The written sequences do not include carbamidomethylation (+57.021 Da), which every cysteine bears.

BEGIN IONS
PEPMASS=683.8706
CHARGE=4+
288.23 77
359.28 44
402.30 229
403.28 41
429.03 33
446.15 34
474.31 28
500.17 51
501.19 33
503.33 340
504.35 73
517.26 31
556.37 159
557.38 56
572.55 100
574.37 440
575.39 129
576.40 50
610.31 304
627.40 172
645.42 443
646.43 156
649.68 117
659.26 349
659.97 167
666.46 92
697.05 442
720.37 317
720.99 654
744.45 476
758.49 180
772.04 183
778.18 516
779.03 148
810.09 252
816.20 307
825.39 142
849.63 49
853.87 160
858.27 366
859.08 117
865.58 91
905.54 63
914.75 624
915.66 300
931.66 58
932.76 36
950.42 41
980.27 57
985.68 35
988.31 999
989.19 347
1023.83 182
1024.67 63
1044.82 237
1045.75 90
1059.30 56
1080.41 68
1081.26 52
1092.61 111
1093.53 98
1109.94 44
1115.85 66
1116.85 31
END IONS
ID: IKN(+0.98)GTLNIKQDDPFELFIAATNIR (prob. 0.70); alternatively IKNGTLN(+0.98)IKQDDPFELFIAATNIR (prob. 0.15); alternatively IKNGTLNIKQ(+0.98)DDPFELFIAATNIR (prob. 0.10)
The doubt is over which residue is modified.
Species: Homo sapiens
Measured neutral mass: 2731.453 Da
Peak identities (first sequence): {"288.23": "y2", "402.30": "y3", "403.28": "y3+i", "503.33": "y4", "504.35": "y4+i", "556.37": "y5-18 or b10(2+)", "572.55": "b15(3+)", "574.37": "y5", "575.39": "y5+i", "610.31": "b16(3+) or b6-18", "627.40": "y6-18", "645.42": "y6", "646.43": "y6+i", "659.26": "b17(3+)", "720.37": "b13(2+)", "744.45": "b20(3+)", "758.49": "y7", "853.87": "b23(3+)", "858.27": "b15(2+)", "905.54": "y8", "914.75": "b16(2+)", "988.31": "b17(2+)", "1044.82": "b18(2+)", "1115.85": "b20(2+)"}

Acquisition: The study covers Homo sapiens and Mus musculus. Sample details: method: CID, ion trap MS/MS peak list (MaxQuant). The protein sample was treated with trypsin for digestion. Fragment tolerance: 0.5 m/z.